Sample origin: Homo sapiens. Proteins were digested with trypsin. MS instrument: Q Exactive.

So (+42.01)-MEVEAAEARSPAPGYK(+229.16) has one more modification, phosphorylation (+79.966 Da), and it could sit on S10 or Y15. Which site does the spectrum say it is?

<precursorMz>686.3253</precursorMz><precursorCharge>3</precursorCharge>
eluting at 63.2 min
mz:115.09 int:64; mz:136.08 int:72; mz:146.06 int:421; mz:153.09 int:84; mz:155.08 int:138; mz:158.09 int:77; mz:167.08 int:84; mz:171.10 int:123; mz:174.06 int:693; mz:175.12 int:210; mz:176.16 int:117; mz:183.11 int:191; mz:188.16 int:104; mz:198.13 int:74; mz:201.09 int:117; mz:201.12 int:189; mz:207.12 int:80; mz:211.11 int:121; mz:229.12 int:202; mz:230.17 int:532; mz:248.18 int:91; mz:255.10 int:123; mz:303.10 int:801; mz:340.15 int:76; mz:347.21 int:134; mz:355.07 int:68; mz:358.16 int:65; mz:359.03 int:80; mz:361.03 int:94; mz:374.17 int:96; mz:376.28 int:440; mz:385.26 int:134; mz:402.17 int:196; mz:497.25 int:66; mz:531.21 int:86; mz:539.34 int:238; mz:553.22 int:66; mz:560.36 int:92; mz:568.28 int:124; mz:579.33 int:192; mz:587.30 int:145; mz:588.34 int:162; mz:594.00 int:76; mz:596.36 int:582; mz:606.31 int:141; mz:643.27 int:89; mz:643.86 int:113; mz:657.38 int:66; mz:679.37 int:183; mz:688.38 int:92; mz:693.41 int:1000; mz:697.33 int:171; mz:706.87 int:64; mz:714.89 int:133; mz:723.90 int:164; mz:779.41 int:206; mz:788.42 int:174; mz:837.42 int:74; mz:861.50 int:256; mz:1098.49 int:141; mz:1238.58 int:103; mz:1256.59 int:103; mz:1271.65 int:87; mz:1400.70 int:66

What is seen for y_3 at 596.36, y_4 at 693.41 and y_6 at 861.50 fits S10 and does not fit Y15. The position is S10, as in (+42.01)-MEVEAAEARS(+79.97)PAPGYK(+229.16).

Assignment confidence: 0.99
What each peak is:
693.41,y_4
303.10,b_2
174.06,b_1
596.36,y_3
230.17,intact tag
376.28,y_1
146.06,a_1
861.50,y_6
539.34,y_2
779.41,y_13-H3PO4++
229.12,internal EV
402.17,b_3
579.33,y_3-NH3
201.12,internal EV-CO
679.37,y_11-H3PO4++
1098.49,b_10-H3PO4
155.08,internal PG
347.21,y_4++
714.89,y_12-H3PO4++
211.11,internal EV-H2O
201.09,internal EA
643.86,y_10-H3PO4++
374.17,a_3
531.21,b_4
340.15,internal EVE-H2O
136.08,imm(Y)
358.16,internal EVE